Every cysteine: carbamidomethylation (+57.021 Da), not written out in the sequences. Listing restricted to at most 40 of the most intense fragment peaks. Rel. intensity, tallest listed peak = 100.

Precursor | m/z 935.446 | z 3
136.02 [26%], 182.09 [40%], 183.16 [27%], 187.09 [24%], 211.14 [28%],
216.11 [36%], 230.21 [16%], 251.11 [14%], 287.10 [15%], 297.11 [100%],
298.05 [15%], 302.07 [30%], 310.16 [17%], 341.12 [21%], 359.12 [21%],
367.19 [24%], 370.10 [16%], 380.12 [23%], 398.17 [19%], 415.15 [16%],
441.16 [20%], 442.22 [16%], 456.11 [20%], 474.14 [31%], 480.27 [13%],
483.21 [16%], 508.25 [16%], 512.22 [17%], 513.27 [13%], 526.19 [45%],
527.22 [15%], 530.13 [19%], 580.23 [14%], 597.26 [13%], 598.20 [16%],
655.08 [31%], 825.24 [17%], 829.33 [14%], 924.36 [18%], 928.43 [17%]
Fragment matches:
m/z 182.09: y1 +Y
m/z 297.11: y2 +D
m/z 483.21: y4 +GE
m/z 598.20: y5 +D
m/z 655.08: y6 +G
m/z 825.24: y8 +GI
m/z 924.36: y9 +V
m/z 216.11: b2 +NT
m/z 287.10: b3 +A
m/z 530.13: b6 +TAA
m/z 580.23: y5-H2O
m/z 370.10: b4-H2O
m/z 441.16: b5-H2O
m/z 512.22: b6-H2O
m/z 829.33: b9-H2O
m/z 928.43: b10-H2O
m/z 136.02: imm. Y
Potential peptides: {"NTATAAETSVQAPAQTQPIVGIGDGEDY": 0.90}
Mods: none
Chemical formula: C118H186N32O47
Share of listed intensity explained: 47%
Cleavages seen: 10 of 27
Protein match: Uncharacterized protein (SPN3US_0026, G5DEB9)
Precursor neutral mass: 2803.316 Da
Order not fixed by the main ion series: N1-T2, T4-A6, E7-I19, G21-I22, G25-E26

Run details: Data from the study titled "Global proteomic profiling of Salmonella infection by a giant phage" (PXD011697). The sample under study is from Salmonella phage SPN3US. Sample details: material: cells; medium: M9CA medium with glucose. Proteins were proteolysed with trypsin. MS/MS acquired on Orbitrap Fusion Lumos. Fragment tolerance: 0.5 m/z.